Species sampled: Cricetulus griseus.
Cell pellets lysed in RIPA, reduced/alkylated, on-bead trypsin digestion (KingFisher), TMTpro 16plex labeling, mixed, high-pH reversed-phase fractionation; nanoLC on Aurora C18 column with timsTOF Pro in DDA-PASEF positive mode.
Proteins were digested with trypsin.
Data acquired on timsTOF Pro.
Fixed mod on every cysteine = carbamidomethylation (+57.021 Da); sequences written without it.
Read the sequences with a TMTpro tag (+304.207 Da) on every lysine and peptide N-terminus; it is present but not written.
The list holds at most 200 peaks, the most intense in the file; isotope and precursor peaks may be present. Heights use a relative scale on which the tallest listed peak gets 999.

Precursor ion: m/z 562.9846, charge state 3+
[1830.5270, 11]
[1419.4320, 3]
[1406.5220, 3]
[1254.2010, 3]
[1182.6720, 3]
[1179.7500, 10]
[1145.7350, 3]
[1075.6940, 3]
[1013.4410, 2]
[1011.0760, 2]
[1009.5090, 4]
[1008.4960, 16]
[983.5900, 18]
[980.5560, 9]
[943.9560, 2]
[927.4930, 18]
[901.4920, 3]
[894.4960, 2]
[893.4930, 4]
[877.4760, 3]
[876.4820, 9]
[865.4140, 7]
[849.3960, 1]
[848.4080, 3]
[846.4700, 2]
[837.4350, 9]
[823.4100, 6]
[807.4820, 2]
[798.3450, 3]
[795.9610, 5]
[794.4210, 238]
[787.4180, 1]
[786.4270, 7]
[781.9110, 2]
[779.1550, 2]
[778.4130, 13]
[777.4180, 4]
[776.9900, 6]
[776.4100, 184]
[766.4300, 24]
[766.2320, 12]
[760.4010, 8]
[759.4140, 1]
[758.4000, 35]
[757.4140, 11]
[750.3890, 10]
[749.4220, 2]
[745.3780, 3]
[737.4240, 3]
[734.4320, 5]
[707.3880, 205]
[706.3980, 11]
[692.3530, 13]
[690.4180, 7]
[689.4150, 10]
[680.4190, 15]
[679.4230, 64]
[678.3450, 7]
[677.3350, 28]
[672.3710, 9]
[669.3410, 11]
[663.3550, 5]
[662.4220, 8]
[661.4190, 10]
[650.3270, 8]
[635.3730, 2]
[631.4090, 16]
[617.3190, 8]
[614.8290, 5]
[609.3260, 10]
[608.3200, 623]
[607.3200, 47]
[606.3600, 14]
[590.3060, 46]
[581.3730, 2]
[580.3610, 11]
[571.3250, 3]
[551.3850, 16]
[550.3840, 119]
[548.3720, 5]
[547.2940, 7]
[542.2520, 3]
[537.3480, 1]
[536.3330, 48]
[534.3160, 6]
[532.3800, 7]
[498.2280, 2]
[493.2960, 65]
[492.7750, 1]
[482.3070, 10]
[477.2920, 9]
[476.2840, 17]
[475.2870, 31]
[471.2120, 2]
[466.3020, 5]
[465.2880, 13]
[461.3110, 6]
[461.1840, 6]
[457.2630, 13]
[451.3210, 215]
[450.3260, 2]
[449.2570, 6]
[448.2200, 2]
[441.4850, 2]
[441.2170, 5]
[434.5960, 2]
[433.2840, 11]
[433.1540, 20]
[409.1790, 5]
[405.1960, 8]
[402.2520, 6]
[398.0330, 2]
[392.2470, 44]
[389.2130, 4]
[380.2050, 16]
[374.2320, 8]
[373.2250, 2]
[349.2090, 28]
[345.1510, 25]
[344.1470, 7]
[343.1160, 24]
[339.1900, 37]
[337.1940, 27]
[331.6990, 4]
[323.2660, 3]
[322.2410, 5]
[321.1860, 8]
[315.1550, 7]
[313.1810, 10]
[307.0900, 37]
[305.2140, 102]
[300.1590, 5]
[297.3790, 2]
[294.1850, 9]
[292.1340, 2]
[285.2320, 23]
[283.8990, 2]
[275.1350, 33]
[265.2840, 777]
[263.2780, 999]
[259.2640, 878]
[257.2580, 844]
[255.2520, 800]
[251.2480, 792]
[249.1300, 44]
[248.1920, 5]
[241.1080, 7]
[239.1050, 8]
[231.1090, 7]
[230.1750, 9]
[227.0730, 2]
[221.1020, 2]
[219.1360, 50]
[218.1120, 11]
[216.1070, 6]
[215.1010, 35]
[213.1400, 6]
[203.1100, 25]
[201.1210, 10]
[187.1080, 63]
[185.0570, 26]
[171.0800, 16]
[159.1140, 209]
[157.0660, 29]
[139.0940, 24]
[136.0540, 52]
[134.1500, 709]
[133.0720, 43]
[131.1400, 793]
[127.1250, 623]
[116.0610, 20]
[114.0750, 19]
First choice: STDVSVDEVK
Estimated probability: 99%
Mods: only the fixed ones; Calculated monoisotopic mass: 1685.9333 Da; Cleavages seen: 9 of 9; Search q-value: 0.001
Ion assignments:
m/z 127.13: reporter ion
m/z 131.14: reporter ion
m/z 134.15: reporter ion
m/z 305.21: cleaved tag
m/z 331.70: y3-NH3²⁺
m/z 344.15: int. VDE
m/z 389.21: y4-NH3²⁺
m/z 392.25: b1
m/z 451.32: y1
m/z 475.29: b2-H2O
m/z 493.30: b2
m/z 532.38: y2-H2O
m/z 550.38: y2
m/z 551.39: y2 13C
m/z 590.31: b3-H2O
m/z 608.32: b3
m/z 609.33: b3 13C
m/z 661.42: y3-H2O
m/z 662.42: y3-H2O 13C
m/z 679.42: y3
m/z 707.39: b4
m/z 766.43: a5
m/z 776.41: b5-H2O
m/z 777.42: b5-H2O 13C
m/z 794.42: b5
m/z 876.48: y5-NH3
m/z 893.49: b6
m/z 894.50: b6 13C
m/z 980.56: y6
m/z 1008.50: b7